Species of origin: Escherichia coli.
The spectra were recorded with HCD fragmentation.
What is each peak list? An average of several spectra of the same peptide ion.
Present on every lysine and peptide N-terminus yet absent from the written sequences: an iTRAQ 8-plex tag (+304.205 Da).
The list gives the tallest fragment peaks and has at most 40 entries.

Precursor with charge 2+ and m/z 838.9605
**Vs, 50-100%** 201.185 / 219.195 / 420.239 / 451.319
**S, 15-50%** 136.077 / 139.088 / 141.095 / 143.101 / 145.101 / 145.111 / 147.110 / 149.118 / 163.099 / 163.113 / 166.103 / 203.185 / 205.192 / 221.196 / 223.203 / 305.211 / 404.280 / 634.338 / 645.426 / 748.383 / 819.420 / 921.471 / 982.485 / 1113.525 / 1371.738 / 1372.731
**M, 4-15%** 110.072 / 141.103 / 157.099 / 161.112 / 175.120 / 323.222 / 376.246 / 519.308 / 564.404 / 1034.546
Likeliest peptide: DVDNAYMIK [firm, 99%]
Modifications: only the fixed ones
Monoisotopic mass: 1675.9065 Da
Share of listed intensity explained: 31%
Residues whose order the peaks leave open: none
Explained peaks:
imm(Y) 136.077
cleaved tag 305.211
b1 420.239
y1 451.319
b2 519.308
y2 564.404
b3 634.338
b4 748.383
b5 819.420
b6 982.485
b7 1113.525